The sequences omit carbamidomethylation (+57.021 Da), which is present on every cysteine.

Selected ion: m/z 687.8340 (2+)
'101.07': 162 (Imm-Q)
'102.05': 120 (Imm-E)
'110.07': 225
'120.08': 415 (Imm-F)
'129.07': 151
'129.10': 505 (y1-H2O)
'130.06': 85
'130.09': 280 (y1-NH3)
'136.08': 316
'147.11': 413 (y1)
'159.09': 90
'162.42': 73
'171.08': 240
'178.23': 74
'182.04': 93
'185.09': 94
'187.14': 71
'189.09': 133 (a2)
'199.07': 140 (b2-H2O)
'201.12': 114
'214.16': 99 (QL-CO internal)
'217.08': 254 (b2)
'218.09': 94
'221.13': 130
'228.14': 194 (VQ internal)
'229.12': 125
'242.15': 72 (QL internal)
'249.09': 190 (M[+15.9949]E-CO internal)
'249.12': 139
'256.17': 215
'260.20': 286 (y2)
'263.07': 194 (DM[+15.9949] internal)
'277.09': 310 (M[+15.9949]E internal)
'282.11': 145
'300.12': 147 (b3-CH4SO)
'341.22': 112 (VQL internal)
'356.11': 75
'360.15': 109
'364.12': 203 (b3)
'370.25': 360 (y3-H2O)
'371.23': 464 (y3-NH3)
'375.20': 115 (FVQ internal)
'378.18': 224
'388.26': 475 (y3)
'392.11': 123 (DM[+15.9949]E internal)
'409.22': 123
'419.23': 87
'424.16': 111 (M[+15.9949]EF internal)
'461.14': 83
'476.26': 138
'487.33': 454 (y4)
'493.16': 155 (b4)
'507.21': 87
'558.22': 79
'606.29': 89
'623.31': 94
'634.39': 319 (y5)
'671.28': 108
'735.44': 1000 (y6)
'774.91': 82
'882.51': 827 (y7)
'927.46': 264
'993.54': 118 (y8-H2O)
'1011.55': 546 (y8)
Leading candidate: TDM[+15.9949]EFTFVQLK
Match confidence: confident, 99%
Modifications: oxidation on M3
Error: -0.2 ppm
Explained intensity: 69%
Cleavages seen: 9 of 10
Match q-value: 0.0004
Protein's organism: Homo sapiens
Neutral mass: 1373.653 Da
Residues the ladder does not order: T1-D2

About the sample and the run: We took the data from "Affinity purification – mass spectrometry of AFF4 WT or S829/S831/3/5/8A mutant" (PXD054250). The material is from Homo sapiens. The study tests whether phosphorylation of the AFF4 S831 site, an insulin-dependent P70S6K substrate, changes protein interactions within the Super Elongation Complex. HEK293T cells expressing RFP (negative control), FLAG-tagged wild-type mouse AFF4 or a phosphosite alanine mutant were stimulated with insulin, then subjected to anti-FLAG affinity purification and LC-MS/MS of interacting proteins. Recorded for this sample: strain: HEK293T; material: cells; treatment: insulin; dose: 100 nM; time: 30 min; extract: anti-FLAG immunoprecipitation. Protease: trypsin. The mass spectrometer was Orbitrap Fusion Lumos. Fragments with a clear isotope pattern were recalculated as singly charged ions.